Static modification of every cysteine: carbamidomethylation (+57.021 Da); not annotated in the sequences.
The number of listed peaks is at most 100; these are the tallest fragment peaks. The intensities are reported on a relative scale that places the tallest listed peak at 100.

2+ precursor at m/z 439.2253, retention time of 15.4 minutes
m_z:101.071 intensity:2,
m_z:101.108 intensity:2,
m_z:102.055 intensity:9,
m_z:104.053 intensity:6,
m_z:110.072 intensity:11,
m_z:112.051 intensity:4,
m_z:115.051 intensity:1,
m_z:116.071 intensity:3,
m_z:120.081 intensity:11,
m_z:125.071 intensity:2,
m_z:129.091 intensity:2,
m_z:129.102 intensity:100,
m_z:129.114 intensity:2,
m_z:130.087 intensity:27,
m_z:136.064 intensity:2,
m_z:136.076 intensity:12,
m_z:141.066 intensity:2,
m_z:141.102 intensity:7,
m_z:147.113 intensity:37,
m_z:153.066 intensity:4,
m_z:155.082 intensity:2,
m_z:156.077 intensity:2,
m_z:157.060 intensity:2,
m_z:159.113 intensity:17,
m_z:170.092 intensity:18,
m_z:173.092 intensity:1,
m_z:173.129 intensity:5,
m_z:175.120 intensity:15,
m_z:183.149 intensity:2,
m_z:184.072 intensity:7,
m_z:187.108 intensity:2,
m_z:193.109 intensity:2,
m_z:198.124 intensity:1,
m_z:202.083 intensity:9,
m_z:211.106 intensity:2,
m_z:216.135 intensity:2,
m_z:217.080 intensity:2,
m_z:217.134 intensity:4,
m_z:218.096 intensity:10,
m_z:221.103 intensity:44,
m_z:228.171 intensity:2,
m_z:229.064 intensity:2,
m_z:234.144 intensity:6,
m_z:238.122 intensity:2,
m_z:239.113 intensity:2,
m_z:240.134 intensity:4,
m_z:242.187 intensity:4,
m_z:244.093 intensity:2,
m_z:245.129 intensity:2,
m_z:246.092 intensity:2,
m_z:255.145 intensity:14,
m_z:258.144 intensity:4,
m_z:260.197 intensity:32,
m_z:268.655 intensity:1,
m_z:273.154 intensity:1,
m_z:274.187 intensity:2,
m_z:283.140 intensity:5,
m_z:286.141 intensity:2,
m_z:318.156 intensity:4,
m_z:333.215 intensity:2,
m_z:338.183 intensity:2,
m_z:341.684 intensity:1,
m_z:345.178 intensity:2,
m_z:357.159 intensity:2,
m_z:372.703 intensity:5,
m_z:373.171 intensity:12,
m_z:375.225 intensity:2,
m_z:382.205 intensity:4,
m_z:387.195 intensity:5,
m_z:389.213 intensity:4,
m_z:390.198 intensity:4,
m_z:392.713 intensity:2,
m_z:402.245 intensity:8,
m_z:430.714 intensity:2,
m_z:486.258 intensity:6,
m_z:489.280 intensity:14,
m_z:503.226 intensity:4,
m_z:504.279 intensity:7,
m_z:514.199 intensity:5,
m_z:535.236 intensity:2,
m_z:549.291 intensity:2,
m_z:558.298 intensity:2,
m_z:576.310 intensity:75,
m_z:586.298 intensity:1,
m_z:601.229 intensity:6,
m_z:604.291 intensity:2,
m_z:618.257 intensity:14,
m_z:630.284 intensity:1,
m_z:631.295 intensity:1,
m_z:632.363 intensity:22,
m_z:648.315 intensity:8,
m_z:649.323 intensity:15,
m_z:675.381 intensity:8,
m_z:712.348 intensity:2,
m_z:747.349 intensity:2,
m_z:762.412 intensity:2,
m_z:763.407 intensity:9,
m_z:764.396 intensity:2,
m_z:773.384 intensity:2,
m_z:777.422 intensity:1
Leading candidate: NMKEDLK, 99%
Modifications: none; Formula: C36H64N10O13S; Calculated monoisotopic mass: 876.4375 Da; Precursor error: -1.7 ppm; Bond coverage: 5 of 6; Protein match: Uncharacterized protein (CD630_21120, Q185Q3); Taxon: Clostridioides difficile; Precursor neutral mass: 876.436 Da; Residues the ladder does not order: K3-E4
Peak annotations:
| m/z | ion |
|---|---|
| 101.108 | immonium K |
| 102.055 | immonium E |
| 104.053 | immonium M |
| 129.102 | y1-H2O |
| 130.087 | y1-NH3 |
| 147.113 | y1 |
| 218.096 | a2 |
| 229.064 | b2-NH3 |
| 242.187 | y2-H2O |
| 246.092 | b2 |
| 260.197 | y2 |
| 357.159 | b3-NH3 |
| 373.171 | internal KED |
| 375.225 | y3 |
| 382.205 | y6²⁺ |
| 430.714 | parent-NH3²⁺ |
| 486.258 | y4-H2O |
| 503.226 | b4 |
| 601.229 | b5-NH3 |
| 618.257 | b5 |
| 632.363 | y5 |
| 763.407 | y6 |
Apparently also in the isolation window: GGSVSSQVR, charge 2, m/z 438.73; its peaks: b2 115.051, y1 175.120, b3 202.083, y2 274.187, y3 402.245, y4 489.280, y5 576.310, y6 675.381, y7 762.412

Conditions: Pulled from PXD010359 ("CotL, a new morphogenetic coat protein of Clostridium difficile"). The analysed material came from Clostridioides difficile 630. The study characterises CotL, a spore coat protein of Clostridioides difficile needed for assembly of the spore coat and exosporium. Shotgun proteomics of purified spores was used to identify spore proteins. Only one run, from strain 630 spores, is deposited here. Digested with trypsin. Tandem mass spectra were obtained on Q Exactive HF by means of HCD fragmentation.